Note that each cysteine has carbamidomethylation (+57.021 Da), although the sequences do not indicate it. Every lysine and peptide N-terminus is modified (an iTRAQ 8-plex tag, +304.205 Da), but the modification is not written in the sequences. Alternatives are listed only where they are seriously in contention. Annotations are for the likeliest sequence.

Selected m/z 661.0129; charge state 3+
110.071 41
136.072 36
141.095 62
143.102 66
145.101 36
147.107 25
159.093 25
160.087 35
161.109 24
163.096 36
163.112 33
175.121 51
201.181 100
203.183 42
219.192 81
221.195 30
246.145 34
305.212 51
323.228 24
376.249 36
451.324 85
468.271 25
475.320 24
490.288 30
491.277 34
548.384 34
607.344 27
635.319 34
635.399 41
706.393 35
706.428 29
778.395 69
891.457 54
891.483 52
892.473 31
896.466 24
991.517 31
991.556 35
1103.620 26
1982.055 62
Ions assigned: 175.121 (y1), 305.212 (tag ion), 607.344 (b3), 635.319 (y5), 706.393 (b4)
Top candidate: NSTVVAGGGAIDMEISR (0.75)

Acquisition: Origin (species): Arachis hypogaea. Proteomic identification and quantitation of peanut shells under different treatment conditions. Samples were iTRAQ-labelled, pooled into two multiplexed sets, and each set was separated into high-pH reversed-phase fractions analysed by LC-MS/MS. Conditions of this sample: run type: fraction series; material: shell; extract: high-pH reversed-phase peptide fraction; itraq channels: mixed treatment conditions. The digesting enzyme was trypsin. The instrument in this experiment was TripleTOF 5600.